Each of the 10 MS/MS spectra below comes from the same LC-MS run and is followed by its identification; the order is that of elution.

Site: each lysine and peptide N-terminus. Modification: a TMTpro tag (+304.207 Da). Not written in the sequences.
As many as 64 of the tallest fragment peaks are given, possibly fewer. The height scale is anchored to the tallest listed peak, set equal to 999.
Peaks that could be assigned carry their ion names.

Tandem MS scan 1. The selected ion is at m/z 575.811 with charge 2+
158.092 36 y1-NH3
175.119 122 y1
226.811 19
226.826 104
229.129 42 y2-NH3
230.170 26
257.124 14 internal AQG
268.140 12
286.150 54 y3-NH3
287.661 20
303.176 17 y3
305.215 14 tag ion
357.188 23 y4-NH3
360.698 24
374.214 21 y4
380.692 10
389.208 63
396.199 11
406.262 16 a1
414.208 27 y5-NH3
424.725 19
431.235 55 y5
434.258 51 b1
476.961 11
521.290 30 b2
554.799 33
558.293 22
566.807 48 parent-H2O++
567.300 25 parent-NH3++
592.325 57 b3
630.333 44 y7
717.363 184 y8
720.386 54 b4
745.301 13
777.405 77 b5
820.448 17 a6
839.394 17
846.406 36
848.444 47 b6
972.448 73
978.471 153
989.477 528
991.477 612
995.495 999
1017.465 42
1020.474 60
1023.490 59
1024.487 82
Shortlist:
1) ESAQGAGAR: 99%
Mods: only the fixed ones
Calculated monoisotopic mass: 1149.6063 Da
Cleavages seen: 7 of 8

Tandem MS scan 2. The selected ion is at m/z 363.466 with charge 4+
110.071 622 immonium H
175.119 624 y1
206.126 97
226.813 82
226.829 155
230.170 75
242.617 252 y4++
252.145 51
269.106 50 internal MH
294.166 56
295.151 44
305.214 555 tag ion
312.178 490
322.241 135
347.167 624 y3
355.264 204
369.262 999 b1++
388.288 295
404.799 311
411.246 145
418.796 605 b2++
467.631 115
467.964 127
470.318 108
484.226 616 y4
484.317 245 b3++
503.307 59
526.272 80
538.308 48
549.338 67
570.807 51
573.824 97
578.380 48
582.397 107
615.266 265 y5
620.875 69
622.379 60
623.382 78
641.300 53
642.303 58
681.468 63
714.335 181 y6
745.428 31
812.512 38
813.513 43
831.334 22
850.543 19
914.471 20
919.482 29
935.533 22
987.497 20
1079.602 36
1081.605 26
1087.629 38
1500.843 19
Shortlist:
1) KVMHGDR: 99%
Mods: only the fixed ones
Calculated monoisotopic mass: 1449.8371 Da
Cleavages seen: 5 of 6

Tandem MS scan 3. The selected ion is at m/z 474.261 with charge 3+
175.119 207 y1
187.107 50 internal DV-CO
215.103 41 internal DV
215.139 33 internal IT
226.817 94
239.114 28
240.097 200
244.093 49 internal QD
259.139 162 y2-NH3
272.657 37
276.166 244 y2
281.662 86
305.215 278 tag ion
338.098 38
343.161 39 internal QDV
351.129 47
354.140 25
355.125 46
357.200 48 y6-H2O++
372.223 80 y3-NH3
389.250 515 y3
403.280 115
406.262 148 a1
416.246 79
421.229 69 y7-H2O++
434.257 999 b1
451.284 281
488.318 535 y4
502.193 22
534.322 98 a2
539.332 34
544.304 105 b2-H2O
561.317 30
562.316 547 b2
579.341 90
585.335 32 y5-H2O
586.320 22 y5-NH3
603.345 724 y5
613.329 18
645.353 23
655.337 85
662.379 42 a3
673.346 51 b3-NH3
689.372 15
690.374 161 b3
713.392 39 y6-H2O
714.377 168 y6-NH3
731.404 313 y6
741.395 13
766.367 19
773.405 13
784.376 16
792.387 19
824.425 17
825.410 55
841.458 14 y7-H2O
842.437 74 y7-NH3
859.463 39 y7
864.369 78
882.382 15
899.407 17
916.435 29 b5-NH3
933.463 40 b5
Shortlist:
1) EQQQDVITR: 99%
Mods: only the fixed ones
Calculated monoisotopic mass: 1419.7642 Da
Cleavages seen: 8 of 8

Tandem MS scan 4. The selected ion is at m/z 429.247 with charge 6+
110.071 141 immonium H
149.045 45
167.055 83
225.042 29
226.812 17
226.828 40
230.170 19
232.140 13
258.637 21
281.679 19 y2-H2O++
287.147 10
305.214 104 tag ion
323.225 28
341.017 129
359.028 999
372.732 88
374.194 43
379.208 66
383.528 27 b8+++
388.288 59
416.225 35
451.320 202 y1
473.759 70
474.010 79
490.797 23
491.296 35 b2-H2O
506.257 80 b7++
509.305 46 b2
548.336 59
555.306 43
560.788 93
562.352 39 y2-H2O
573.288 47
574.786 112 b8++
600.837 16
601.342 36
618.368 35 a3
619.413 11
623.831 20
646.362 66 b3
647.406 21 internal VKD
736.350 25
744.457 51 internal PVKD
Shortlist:
1) FGHHGGNHPVKDVEK: 90%
Mods: only the fixed ones
Calculated monoisotopic mass: 2569.4335 Da
Cleavages seen: 5 of 14

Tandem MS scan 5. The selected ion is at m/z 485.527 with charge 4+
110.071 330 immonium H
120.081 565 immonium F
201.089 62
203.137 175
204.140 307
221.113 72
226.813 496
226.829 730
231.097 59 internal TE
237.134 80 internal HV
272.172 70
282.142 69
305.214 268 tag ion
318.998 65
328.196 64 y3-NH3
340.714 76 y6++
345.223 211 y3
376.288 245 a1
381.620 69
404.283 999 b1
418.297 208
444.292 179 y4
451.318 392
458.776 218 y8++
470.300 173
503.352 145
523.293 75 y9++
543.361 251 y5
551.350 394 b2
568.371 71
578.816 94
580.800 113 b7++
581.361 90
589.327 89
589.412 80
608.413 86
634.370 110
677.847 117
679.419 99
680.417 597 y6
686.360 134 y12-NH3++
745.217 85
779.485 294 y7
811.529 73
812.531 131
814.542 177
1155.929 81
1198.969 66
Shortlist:
1) VFQNTEHVHVVGLR: 99%
Mods: only the fixed ones
Calculated monoisotopic mass: 1938.0760 Da
Cleavages seen: 9 of 13

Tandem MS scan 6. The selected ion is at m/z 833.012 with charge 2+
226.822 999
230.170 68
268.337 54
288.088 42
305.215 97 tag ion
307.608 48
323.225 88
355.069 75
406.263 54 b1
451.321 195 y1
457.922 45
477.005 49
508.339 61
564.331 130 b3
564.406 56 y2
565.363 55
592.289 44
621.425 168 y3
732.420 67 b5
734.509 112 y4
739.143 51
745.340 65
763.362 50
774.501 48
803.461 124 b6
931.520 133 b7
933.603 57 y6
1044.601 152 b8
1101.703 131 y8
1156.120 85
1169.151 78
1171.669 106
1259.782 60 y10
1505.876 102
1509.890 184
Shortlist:
1) TGTPAAQIGLK: 99%
Mods: only the fixed ones
Calculated monoisotopic mass: 1664.0118 Da
Cleavages seen: 8 of 10

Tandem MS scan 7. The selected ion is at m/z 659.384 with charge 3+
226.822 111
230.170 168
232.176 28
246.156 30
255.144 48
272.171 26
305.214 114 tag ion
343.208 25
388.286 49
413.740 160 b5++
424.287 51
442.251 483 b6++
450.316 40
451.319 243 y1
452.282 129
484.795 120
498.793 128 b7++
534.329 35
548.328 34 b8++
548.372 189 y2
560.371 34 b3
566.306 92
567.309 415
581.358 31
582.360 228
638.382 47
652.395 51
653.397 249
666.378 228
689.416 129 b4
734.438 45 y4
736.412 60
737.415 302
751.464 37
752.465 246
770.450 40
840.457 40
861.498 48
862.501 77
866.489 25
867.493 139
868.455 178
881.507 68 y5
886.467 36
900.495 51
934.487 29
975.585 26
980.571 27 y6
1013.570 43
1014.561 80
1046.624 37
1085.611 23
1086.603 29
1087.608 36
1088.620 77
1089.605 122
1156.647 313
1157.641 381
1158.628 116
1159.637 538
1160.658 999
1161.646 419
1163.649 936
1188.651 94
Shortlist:
1) ALAEHGIVFGEPK: 99%
Mods: only the fixed ones
Calculated monoisotopic mass: 1975.1388 Da
Cleavages seen: 9 of 12

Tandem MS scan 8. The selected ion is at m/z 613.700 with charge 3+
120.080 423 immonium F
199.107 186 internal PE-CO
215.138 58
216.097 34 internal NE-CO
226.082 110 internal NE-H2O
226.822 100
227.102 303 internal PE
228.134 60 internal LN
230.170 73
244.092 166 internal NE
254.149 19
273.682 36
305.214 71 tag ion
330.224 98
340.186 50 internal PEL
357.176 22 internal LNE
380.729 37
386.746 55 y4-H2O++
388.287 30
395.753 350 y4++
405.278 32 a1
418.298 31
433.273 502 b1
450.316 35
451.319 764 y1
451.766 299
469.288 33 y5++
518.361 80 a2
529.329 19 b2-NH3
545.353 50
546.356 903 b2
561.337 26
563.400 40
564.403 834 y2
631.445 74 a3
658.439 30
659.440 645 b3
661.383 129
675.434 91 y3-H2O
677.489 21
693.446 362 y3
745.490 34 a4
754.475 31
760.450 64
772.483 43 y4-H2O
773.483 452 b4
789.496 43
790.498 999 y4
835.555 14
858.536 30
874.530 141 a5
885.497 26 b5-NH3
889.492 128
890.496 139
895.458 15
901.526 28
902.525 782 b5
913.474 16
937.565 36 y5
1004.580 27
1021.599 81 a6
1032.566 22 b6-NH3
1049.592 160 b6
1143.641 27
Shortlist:
1) QLLNEFPELK: 99%
Mods: only the fixed ones
Calculated monoisotopic mass: 1838.0799 Da
Cleavages seen: 9 of 9
Probably mixed in: LENVEIGTILK, 3+, precursor 613.05. Ions: b3 661.383, y3 677.489, b4 760.450, y5 835.555, b5 889.492

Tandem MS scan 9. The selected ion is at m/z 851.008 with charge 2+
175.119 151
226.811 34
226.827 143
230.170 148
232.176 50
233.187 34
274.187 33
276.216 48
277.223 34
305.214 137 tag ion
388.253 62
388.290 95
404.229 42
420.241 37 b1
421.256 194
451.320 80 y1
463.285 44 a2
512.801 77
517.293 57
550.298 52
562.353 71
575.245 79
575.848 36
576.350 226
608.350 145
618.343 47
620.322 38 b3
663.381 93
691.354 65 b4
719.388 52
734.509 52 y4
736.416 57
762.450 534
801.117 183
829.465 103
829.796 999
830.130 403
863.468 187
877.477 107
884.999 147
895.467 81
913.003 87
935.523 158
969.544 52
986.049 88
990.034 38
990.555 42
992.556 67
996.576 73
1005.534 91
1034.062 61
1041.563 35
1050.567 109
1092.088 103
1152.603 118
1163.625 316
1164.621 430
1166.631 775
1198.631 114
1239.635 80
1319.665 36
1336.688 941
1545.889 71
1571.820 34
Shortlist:
1) DAEALYGLLK: 90%
Mods: only the fixed ones
Calculated monoisotopic mass: 1700.0006 Da
Cleavages seen: 5 of 9

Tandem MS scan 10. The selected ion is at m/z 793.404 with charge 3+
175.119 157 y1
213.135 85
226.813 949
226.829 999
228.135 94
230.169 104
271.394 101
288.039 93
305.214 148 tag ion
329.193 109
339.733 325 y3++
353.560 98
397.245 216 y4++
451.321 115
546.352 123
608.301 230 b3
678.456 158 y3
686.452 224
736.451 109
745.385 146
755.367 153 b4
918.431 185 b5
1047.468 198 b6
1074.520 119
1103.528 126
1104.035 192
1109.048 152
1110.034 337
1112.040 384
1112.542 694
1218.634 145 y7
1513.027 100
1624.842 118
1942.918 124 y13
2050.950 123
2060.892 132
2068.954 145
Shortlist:
1) MGDFYELFYDDAKR: 99%
Mods: only the fixed ones
Calculated monoisotopic mass: 2377.1910 Da
Cleavages seen: 9 of 13

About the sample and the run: Cleaved with trypsin. Acquired on Orbitrap Fusion Lumos.